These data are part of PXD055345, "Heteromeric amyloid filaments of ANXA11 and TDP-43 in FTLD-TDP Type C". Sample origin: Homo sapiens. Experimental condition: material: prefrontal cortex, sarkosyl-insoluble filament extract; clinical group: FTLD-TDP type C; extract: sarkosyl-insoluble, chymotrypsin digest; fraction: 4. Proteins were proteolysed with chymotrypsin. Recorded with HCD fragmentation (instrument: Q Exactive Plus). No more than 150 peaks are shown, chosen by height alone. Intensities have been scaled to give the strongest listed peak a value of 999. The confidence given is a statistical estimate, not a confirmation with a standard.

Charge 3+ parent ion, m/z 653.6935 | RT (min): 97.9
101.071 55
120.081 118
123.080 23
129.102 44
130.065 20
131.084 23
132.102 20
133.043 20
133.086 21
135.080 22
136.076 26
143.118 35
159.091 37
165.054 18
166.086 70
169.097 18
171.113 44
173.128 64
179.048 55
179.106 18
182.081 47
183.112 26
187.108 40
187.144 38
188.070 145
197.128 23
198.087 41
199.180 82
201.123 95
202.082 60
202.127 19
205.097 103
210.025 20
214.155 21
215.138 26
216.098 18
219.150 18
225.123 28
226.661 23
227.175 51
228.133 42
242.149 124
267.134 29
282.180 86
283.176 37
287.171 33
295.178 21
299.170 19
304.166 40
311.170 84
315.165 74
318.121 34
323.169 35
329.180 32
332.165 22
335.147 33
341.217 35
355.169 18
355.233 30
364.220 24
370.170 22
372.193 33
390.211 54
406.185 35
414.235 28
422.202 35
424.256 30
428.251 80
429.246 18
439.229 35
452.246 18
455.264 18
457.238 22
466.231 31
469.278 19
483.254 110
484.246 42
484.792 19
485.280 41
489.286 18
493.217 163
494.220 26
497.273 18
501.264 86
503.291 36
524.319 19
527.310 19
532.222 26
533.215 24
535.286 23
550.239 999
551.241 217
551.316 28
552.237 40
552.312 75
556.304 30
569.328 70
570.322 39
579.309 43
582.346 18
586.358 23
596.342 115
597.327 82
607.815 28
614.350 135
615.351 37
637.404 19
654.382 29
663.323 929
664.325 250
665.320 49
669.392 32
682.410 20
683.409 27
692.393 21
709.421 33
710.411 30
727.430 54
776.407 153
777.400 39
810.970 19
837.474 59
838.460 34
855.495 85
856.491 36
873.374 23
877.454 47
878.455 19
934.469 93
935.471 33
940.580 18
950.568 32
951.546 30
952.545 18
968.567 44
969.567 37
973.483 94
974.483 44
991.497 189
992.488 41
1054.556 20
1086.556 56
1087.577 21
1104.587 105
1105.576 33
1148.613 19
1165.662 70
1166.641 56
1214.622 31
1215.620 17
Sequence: LSVSNIIQLGGTIIGSARC(+57.02)
Confidence: 0.99
Modified residues: carbamidomethylation on C19; Elemental formula: C83H147N25O27S; Calculated monoisotopic mass: 1958.0619 Da; Share of listed intensity explained: 73%; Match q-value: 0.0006; From protein: ATP-dependent 6-phosphofructokinase, liver type (PFKL, P17858); Protein positions: 71-89; Species: Homo sapiens
Fragment annotation: 179.048 is y1; 335.147 is y2; 406.185 is y3; 493.217 is y4; 550.239 is y5; 663.323 is y6; 332.165 is y6(2+); 776.407 is y7; 877.454 is y8; 439.229 is y8(2+); 934.469 is y9; 991.497 is y10; 1104.587 is y11; 201.123 is b2; 501.264 is b5; 614.350 is b6; 727.430 is b7; 855.495 is b8; 968.567 is b9; 318.121 is y2-NH3; 532.222 is y5-H2O; 533.215 is y5-NH3; 973.483 is y10-H2O; 1086.556 is y11-H2O; 1214.622 is y12-H2O; 607.815 is y12-H2O(2+); 183.112 is b2-H2O; 282.180 is b3-H2O; 483.254 is b5-H2O; 484.246 is b5-NH3; 596.342 is b6-H2O; 597.327 is b6-NH3; 709.421 is b7-H2O; 710.411 is b7-NH3; 837.474 is b8-H2O; 838.460 is b8-NH3; 950.568 is b9-H2O; 951.546 is b9-NH3; 1165.662 is b12-H2O; 1166.641 is b12-NH3; 173.128 is a2; 586.358 is a6; 940.580 is a9; 143.118 is internal-LG-CO; 169.097 is internal-SV-H2O; 171.113 is internal-LG; 187.108 is internal-SV; 187.144 is internal-TI-CO; 197.128 is internal-TI-H2O; 198.087 is internal-GGT-H2O; 199.180 is internal-II-CO; 202.082 is internal-SN; 214.155 is internal-IQ-CO; 215.138 is internal-TI; 216.098 is internal-GGT; 227.175 is internal-II; 228.133 is internal-NI; 242.149 is internal-IQ; 299.170 is internal-QLG; 315.165 is internal-SNI; 329.180 is internal-LGGT; 341.217 is internal-NII; 355.233 is internal-IIQ; 414.235 is internal-VSNI; 428.251 is internal-SNII; 469.278 is internal-NIIQ; 101.071 is Q immonium; 133.043 is C(cam) immonium; 202.127 is b2 13C; 494.220 is y4 13C; 551.241 is y5 13C; 615.351 is b6 13C; 664.325 is y6 13C; 856.491 is b8 13C; 878.455 is y8 13C; 935.471 is y9 13C; 952.545 is b9-NH3 13C; 969.567 is b9 13C; 974.483 is y10-H2O 13C; 1215.620 is y12-H2O 13C